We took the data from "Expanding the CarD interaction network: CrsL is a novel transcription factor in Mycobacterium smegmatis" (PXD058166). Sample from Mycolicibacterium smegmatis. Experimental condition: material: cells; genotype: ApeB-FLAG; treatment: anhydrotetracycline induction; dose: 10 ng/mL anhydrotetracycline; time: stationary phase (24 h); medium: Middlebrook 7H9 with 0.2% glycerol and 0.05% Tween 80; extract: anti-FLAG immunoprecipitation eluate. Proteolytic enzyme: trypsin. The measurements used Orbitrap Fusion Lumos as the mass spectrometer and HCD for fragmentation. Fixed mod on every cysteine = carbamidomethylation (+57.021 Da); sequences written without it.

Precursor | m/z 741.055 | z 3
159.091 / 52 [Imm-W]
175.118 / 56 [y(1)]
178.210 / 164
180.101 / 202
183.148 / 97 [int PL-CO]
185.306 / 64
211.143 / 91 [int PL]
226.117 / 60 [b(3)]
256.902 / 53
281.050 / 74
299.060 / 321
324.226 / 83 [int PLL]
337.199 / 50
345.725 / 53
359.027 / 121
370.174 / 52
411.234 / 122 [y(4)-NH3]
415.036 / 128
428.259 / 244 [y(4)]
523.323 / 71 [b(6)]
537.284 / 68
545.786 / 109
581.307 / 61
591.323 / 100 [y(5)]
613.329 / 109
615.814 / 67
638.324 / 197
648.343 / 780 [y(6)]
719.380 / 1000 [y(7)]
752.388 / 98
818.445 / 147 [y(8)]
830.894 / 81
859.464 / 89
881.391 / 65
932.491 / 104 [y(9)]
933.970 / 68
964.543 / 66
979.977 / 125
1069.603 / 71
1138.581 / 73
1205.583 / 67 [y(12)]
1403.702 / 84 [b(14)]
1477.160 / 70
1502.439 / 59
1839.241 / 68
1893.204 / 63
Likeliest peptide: GAPLLAVHAWSDANVAGYPGVR
Conf.: 0.90
Not ruled out: -
Mods: none
Chemical formula: C101H153N29O28
Share of listed intensity explained: 52%
Neutral mass: 2220.143 Da
Residues the ladder does not order: G1-P3, L4-A6, V7-W10, S11-A13, P19-V21